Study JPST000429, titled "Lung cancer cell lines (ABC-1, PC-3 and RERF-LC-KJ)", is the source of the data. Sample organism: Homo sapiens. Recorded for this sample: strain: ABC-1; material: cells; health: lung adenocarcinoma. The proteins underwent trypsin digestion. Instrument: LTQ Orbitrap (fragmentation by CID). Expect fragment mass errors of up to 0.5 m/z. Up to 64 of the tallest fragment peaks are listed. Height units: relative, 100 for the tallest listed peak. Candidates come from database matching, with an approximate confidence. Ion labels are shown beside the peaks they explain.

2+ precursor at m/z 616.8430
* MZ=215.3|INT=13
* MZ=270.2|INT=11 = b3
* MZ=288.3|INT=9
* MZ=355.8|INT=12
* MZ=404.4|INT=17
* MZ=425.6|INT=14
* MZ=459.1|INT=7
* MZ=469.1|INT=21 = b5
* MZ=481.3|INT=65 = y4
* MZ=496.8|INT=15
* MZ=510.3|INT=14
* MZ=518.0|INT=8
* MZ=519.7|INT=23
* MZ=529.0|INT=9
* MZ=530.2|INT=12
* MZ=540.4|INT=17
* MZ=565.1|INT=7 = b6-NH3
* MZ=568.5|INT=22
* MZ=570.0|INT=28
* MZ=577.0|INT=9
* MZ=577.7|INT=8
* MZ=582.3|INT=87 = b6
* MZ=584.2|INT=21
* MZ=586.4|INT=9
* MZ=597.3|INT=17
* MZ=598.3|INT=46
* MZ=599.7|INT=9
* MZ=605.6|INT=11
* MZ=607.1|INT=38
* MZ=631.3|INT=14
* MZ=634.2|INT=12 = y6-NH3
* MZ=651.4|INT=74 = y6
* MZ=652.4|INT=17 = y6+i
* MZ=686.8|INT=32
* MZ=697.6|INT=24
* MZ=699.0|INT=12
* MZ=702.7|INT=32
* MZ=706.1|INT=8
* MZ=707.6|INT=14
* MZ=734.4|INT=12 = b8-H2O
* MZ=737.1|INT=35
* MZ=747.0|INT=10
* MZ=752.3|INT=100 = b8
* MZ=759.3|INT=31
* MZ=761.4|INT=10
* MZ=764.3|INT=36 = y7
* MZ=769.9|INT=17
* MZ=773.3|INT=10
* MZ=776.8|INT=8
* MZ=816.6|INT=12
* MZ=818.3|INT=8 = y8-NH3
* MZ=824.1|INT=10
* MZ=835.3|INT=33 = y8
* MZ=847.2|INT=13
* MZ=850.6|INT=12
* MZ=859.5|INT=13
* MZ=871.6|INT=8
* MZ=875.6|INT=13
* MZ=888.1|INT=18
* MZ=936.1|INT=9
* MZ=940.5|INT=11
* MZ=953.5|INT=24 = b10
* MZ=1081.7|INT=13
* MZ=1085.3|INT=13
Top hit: GLVQALGLSNFN
Match probability: 99%
Modifications: none; Chemical formula: C55H89N15O17; Calculated mass: 1231.6561 Da; Share of listed intensity explained: 39%; Bonds covered: 6 of 11; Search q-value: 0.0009; Source protein: Aldo-keto reductase family 1 member A1 (AKR1A1, P14550); Taxon: Homo sapiens; Observed mass: 1231.671 Da; Cleavage: one end was not made by the enzyme